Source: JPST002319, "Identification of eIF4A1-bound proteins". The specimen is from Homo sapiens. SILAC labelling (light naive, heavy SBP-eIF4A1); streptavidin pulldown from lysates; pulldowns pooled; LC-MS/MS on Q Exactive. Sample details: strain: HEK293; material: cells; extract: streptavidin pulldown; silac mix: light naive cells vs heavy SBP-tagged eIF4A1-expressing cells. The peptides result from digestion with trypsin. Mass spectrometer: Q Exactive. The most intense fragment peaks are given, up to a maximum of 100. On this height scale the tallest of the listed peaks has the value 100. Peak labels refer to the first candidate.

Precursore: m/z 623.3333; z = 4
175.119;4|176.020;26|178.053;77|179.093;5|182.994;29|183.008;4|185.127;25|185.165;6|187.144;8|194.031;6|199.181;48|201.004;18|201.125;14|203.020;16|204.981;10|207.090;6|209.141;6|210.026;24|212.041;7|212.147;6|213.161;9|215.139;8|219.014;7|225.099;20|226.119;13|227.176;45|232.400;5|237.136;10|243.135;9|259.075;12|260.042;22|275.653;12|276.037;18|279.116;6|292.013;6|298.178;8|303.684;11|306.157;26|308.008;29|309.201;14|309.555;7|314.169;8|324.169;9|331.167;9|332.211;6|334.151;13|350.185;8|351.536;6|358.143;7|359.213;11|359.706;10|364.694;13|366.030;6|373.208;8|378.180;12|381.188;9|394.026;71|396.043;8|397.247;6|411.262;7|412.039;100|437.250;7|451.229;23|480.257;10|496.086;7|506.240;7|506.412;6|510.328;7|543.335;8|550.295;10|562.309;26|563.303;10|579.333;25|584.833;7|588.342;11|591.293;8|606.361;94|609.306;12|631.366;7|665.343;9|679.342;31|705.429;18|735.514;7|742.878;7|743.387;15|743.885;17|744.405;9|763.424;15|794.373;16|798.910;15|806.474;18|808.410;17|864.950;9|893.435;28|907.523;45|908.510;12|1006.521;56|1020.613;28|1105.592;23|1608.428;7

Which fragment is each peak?
185.127 = y1 +R(+10.01), 314.169 = y2 +E, 451.229 = y3 +H, 226.119 = y3 2+, 550.295 = y4 +V, 275.653 = y4 2+, 679.342 = y5 +E, 794.373 = y6 +D, 893.435 = y7 +V, 1006.521 = y8 +I, 1105.592 = y9 +V, 665.343 = y11 2+ +SH, 743.387 = y13 2+ +GV, 579.333 = b5, 763.424 = b7 +PS, 331.167 = y5-H2O 2+, 798.910 = y14-H2O 2+, 562.309 = b5-NH3, 373.208 = b7-H2O 2+, 298.178 = internal PSL, 306.157 = internal VSH-H2O, 324.169 = internal VSH, 381.188 = internal GVSH, 437.250 = internal SHVI, 743.885 = y13 2+ isotope

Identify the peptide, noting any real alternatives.
1. K(+8.01)LQSNPSLEGVSHVIVDEVHER(+10.01) (prob. 0.99)

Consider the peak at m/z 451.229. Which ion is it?
The annotation at m/z 451.229 is y3, which stands for the last 3 residues (HER), charge 1+.